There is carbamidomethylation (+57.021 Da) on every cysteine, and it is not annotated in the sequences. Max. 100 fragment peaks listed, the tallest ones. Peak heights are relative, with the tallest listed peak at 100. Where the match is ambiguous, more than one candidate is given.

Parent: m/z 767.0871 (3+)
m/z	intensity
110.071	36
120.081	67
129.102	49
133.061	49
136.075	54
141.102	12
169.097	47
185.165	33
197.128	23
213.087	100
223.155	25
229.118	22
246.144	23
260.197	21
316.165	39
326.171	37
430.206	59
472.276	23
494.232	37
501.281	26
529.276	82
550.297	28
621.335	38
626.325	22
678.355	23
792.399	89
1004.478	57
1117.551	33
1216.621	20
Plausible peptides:
1) HIADLAGNPDLVLPVPAFNVIN: 90%
Calculated mass: 2298.2372 Da | Share of listed intensity explained: 83% | Bond coverage: 9 of 21 | Protein match: Beta-enolase (Eno3, P21550) | Position in protein: 133-154 | Neutral mass: 2298.239 Da | Residues whose order the peaks leave open: H1-L5, P9-D10, L13-V20
Ion assignments:
* 110.071 = Imm-H
* 120.081 = Imm-F
* 133.061 = y(1)
* 141.102 = PA-CO internal
* 169.097 = PA internal
* 197.128 = PV internal
* 213.087 = PD internal
* 223.155 = a(2)
* 229.118 = y(2)-NH3
* 246.144 = y(2)
* 316.165 = PAF internal
* 326.171 = PDL internal
* 430.206 = PAFN internal
* 494.232 = b(10)-NH3^2+
* 529.276 = PAFNV internal
* 550.297 = b(5)
* 621.335 = b(6)
* 626.325 = PVPAFN internal
* 678.355 = b(7)
* 792.399 = b(8)
* 1004.478 = b(10)
* 1117.551 = b(11)
* 1216.621 = b(12)

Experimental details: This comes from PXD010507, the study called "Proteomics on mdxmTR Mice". Origin (species): Mus musculus. Label-free proteomics of skeletal muscle from mdxmTR mice, a Duchenne muscular dystrophy model lacking dystrophin and the telomerase RNA component. Sample conditions: strain: mdxmTR; material: skeletal muscle. Digestion enzyme: trypsin. The mass spectrometer was Q Exactive.